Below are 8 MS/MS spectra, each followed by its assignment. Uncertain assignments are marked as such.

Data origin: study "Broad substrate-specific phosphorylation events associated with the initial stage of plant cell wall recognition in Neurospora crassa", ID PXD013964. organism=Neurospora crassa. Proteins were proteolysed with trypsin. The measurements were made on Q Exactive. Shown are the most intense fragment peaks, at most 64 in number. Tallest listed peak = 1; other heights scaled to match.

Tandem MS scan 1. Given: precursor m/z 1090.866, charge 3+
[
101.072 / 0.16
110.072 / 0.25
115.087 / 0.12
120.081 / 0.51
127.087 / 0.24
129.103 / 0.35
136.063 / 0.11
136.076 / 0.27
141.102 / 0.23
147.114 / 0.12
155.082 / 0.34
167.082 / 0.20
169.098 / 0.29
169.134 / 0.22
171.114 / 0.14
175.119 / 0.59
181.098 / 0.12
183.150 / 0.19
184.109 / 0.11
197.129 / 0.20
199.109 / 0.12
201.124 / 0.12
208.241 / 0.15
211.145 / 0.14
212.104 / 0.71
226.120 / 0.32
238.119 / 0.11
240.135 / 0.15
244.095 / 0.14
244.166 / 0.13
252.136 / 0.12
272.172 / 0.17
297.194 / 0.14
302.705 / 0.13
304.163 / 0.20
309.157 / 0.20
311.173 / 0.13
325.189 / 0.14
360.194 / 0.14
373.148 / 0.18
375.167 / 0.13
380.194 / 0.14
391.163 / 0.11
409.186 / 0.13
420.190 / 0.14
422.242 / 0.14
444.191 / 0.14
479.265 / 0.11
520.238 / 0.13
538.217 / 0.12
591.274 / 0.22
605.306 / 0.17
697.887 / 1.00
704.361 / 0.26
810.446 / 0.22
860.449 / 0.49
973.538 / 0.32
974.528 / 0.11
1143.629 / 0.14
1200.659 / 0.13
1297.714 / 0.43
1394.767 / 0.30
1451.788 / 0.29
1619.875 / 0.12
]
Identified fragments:
175.119 y1 +R
304.163 y2 +E
520.238 y4 +SE
591.274 y5 +A
704.361 y6 +I
860.449 y8 +GV
973.538 y9 +I
1143.629 y11 +GL
1200.659 y12 +G
1297.714 y13 +P
1394.767 y14 +P
697.887 y14++
1451.788 y15 +G
1619.875 y17 +PA
810.446 y17++
244.095 b2 +EN
391.163 b3 +F
373.148 b3-H2O
444.191 b4-H2O
127.087 int(GP-CO)
141.102 int(PA-CO)
155.082 int(GP)
169.098 int(PA)
169.134 int(PV-CO)
171.114 int(LG)
184.109 int(PN-CO)
197.129 int(PV)
212.104 int(PN)
226.120 int(PAG)
252.136 int(GPP)
309.157 int(PNP)
325.189 int(PGGL)
360.194 int(PVY)
375.167 int(YPN)
380.194 int(PNPA)
422.242 int(PPGGL)
120.081 immonium F
136.076 immonium Y
Sequence: ENFALGGGS(ph)PAPVYPNPAGPPGGLIGVIASEER
Confidence: 70%
Alternative assignments: ENFALGGGSPAPVY(ph)PNPAGPPGGLIGVIASEER (20%)
Protein: Uncharacterized protein (NCU09370, V5IQW5)
Organism: Neurospora crassa

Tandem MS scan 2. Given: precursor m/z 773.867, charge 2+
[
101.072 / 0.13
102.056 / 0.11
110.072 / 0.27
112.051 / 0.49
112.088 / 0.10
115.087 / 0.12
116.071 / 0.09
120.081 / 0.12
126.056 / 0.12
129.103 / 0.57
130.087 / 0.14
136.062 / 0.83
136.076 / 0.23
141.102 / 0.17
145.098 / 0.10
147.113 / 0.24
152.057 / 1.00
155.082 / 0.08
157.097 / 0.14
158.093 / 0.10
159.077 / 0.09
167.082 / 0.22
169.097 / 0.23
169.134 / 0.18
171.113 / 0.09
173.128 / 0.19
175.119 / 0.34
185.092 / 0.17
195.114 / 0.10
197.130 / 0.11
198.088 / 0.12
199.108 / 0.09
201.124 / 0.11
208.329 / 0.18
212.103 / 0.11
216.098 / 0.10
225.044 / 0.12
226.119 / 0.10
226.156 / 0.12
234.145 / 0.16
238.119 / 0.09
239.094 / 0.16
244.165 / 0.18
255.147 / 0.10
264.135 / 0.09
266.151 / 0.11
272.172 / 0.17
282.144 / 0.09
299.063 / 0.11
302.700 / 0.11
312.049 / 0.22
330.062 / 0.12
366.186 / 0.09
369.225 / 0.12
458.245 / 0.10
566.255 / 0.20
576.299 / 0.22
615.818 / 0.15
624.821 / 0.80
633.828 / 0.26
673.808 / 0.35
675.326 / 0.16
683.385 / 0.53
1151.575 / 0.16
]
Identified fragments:
175.119 y1 +R
272.172 y2 +P
683.385 y7
673.808 y14++
201.124 b2 +SL
158.093 y1-NH3
255.147 y2-NH3
1151.575 y13-H3PO4
576.299 y13-H3PO4++
624.821 y14-H3PO4++
173.128 a2
198.088 int(GGT-H2O)
216.098 int(GGT)
264.135 int(PPS-H2O)
282.144 int(PPS)
112.088 immonium R-NH3
Sequence: SLPPSS(ph)GGTPSGGLPR
Confidence: 40%
Alternative assignments: SLPPS(ph)SGGTPSGGLPR (25%); SLPPSSGGT(ph)PSGGLPR (20%)
Protein: Serine/threonine-protein kinase (prk-3, Q1K6P8)
Organism: Neurospora crassa

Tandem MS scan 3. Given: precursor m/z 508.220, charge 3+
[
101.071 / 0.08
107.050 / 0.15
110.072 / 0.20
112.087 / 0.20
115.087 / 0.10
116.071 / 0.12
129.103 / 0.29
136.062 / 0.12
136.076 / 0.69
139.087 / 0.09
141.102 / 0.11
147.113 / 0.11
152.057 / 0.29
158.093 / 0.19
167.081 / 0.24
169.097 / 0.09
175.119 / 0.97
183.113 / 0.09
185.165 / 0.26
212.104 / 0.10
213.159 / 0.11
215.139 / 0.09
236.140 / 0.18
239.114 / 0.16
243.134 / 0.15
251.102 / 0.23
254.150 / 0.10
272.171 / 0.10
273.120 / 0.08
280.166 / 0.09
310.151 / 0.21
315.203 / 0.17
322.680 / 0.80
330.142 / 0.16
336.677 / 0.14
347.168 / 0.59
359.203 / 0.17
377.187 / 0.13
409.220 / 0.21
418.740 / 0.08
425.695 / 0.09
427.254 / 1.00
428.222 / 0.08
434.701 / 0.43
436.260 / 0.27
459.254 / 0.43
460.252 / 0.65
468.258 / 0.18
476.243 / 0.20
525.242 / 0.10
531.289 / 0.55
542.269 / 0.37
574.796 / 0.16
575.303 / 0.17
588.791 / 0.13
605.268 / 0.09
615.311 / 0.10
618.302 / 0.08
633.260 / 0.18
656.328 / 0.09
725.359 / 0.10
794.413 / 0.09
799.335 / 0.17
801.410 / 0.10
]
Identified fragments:
175.119 y1 +R
359.203 y3 +PS
425.695 y7++
239.114 b2 +TH
310.151 b3 +A
409.220 b4 +V
158.093 y1-NH3
428.222 y4-H3PO4
542.269 y5-H3PO4
336.677 b7-H3PO4++
110.072 immonium H
112.087 immonium R-NH3
Sequence: THAVPS(ph)PLNS(ph)PSR
Confidence: 98%
Alternative assignments: none found
Calculated monoisotopic mass: 1521.6378 Da
Protein: J domain-containing protein (NCU04145, Q1K7L2)
Organism: Neurospora crassa
Stretches of unproven order: T1-H2, P5-S6, P7-S10, P11-S12

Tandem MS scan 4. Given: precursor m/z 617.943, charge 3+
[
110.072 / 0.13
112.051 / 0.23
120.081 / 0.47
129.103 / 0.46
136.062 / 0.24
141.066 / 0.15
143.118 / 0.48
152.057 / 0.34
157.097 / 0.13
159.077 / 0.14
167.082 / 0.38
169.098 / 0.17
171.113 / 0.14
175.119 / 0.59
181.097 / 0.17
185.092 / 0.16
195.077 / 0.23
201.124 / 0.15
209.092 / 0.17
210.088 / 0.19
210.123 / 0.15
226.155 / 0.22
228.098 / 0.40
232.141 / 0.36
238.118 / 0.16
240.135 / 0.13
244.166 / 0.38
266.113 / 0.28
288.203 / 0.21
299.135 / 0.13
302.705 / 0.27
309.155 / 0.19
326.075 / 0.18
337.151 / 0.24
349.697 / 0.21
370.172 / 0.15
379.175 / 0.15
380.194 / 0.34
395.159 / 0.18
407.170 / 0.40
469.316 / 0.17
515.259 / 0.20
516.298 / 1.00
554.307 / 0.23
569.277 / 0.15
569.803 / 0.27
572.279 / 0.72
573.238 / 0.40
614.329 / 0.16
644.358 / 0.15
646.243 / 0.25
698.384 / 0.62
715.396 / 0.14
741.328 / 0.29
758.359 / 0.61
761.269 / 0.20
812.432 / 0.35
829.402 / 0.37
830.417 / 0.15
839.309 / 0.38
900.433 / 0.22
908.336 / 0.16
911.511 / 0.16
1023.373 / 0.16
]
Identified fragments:
175.119 y1 +R
288.203 y2 +I
210.123 y3++ +M
516.298 y4 +P
644.358 y5 +Q
715.396 y6 +A
407.170 b4
839.309 b8
1023.373 b10 +PS
195.077 b2-H2O
573.238 b6-H3PO4
741.328 b8-H3PO4
185.092 a2
379.175 a4
299.135 int(PSN)
370.172 int(APSN)
110.072 immonium H
Sequence: (pyro)-QTGHPS(ph)PAPSNAQPMIR
Confidence: 98%
Alternative assignments: none found
Calculated monoisotopic mass: 1850.8135 Da
Protein: General negative regulator of transcription subunit 4 (NCU04073, Q7RZE6)
Organism: Neurospora crassa
Stretches of unproven order: Q1-H4, P5-A8, P9-S10

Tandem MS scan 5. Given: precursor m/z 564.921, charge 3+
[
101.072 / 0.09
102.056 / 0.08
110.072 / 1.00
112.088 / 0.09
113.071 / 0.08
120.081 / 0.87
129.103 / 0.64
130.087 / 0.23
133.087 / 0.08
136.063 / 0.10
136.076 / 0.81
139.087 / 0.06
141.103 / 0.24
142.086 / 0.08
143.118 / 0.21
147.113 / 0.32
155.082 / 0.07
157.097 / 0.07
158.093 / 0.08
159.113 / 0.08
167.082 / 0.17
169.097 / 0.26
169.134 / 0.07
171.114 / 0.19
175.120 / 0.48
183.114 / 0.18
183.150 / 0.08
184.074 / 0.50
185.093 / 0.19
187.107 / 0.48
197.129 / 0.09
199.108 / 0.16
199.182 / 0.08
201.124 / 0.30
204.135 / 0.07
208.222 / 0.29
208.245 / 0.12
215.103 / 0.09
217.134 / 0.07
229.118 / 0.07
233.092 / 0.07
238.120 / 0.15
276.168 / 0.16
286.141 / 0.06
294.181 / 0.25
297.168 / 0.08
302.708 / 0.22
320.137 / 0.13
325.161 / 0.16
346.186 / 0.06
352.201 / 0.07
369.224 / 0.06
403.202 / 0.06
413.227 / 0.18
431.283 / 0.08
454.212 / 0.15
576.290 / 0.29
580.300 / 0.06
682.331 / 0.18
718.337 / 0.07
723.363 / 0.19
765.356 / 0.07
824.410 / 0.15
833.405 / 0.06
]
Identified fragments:
175.120 y1 +R
276.168 y2 +T
413.227 y3 +H
576.290 y4 +Y
723.363 y5 +F
824.410 y6 +T
158.093 y1-NH3
297.168 b3-H3PO4
110.072 immonium H
112.088 immonium R-NH3
120.081 immonium F
136.076 immonium Y
Sequence: RGT(ph)GTGTGTTFYHTR
Confidence: 45%
Alternative assignments: RGTGTGT(ph)GTTFYHTR (25%); RGTGTGTGT(ph)TFYHTR (15%); RGTGT(ph)GTGTTFYHTR (15%)
Protein: Calcium/calmodulin-dependent protein kinase (camk-3, Q7SBJ3)
Organism: Neurospora crassa

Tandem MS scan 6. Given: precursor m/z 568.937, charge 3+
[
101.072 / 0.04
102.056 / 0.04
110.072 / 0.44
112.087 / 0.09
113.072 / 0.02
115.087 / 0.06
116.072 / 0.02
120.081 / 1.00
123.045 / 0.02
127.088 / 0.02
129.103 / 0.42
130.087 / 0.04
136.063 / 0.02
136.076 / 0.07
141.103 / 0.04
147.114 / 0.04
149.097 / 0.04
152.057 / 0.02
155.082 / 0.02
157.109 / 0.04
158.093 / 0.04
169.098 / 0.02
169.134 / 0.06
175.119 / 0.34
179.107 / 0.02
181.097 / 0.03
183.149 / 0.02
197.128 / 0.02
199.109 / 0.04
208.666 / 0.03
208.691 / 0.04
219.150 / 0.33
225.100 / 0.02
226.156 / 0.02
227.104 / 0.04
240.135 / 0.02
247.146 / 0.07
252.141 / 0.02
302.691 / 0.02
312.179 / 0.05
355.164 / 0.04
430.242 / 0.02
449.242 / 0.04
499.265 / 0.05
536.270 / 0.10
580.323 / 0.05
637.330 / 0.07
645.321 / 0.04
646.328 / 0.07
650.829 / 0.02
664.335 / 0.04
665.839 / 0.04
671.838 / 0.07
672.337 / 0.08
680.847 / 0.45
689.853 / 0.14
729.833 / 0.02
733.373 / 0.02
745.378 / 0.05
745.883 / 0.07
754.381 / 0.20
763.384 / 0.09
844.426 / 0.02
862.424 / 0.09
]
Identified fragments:
175.119 y1 +R
312.179 y2 +H
449.242 y3 +H
536.270 y4 +S
664.335 y5 +Q
862.424 y7 +PT
729.833 y12++
247.146 b2 +VF
157.109 y1-H2O
158.093 y1-NH3
646.328 y5-H2O
844.426 y7-H2O
637.330 y11-H3PO4++
680.847 y12-H3PO4++
754.381 y13-H3PO4++
219.150 a2
181.097 int(PT-H2O)
199.109 int(PT)
225.100 int(SH)
430.242 int(SSVR)
101.072 immonium Q
110.072 immonium H
112.087 immonium R-NH3
120.081 immonium F
Sequence: VFSSVRS(ph)PTQSHHR
Confidence: 60%
Alternative assignments: VFSS(ph)VRSPTQSHHR (25%); VFS(ph)SVRSPTQSHHR (10%)
Protein: Transcription factor BYE1 (NCU05943, Q7S2D5)
Organism: Neurospora crassa

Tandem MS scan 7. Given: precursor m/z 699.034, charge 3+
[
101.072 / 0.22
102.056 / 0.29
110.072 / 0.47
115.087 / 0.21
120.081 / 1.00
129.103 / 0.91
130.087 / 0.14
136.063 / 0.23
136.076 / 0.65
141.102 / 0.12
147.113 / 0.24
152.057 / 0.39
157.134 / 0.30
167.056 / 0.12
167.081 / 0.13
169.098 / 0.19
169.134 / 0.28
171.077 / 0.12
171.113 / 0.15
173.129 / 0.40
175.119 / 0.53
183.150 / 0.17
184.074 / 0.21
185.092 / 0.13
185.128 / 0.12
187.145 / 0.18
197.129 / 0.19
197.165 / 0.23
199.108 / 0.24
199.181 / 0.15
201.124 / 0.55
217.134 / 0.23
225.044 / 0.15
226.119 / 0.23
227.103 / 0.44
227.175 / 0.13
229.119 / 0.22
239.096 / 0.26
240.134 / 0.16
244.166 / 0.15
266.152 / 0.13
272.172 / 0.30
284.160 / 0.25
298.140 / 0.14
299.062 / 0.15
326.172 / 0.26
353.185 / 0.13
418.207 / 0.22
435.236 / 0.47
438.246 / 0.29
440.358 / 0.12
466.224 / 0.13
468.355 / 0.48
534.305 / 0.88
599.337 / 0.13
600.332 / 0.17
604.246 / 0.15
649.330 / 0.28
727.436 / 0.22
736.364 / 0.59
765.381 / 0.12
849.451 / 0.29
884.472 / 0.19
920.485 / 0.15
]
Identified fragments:
175.119 y1 +R
435.236 y3 +PY
534.305 y4 +V
649.330 y5 +D
736.364 y6 +S
849.451 y7 +L
920.485 y8 +A
468.355 b4
418.207 y3-NH3
765.381 y15-H3PO4++
169.134 b3-H2O++
440.358 a4
136.076 immonium Y
Sequence: KLLLPPS(ph)ASTSALSDVPYR
Confidence: 30%
Alternative assignments: KLLLPPSAS(ph)TSALSDVPYR (30%); KLLLPPSASTS(ph)ALSDVPYR (15%); KLLLPPSAST(ph)SALSDVPYR (10%)
Protein: non-specific serine/threonine protein kinase (stk-30, Q7RX41)
Organism: Neurospora crassa

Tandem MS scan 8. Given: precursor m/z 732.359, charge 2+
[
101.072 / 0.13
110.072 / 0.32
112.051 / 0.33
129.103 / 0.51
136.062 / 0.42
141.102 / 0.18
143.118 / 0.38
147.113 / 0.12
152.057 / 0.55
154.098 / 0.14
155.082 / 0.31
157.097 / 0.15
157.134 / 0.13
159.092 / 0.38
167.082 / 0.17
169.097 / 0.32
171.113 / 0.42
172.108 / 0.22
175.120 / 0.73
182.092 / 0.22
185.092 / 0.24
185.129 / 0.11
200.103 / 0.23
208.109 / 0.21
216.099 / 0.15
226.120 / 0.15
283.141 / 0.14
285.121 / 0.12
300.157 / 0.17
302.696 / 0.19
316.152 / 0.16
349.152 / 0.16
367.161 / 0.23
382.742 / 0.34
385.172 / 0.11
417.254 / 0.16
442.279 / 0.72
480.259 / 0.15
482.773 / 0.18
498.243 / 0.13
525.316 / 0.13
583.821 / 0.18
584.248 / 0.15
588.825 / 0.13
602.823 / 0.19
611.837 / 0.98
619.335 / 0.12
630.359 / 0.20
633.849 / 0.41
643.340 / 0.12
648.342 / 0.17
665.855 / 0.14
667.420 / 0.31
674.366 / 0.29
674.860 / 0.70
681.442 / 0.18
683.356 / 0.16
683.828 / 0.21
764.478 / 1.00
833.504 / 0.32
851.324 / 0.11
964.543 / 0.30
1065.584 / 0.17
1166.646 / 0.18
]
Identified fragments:
175.120 y1 +R
442.279 y4 +PAV
667.420 y6 +PK
764.478 y7 +P
382.742 y7++
200.103 b2 +QA
833.504 y8-H3PO4
417.254 y8-H3PO4++
964.543 y9-H3PO4
482.773 y9-H3PO4++
1065.584 y10-H3PO4
1166.646 y11-H3PO4
583.821 y11-H3PO4++
619.335 y12-H3PO4++
182.092 b2-H2O
283.141 b3-H2O
385.172 b4-NH3
101.072 a1
172.108 a2
Sequence: QATTMS(ph)PPKPAVR
Confidence: 99%
Alternative assignments: none found
Calculated monoisotopic mass: 1462.7004 Da
Protein: Stress activated MAP kinase interacting protein Sin1 (NCU00324, Q7RZP0)
Organism: Neurospora crassa
Stretches of unproven order: Q1-A2, T3-S6, P8-K9, P10-V12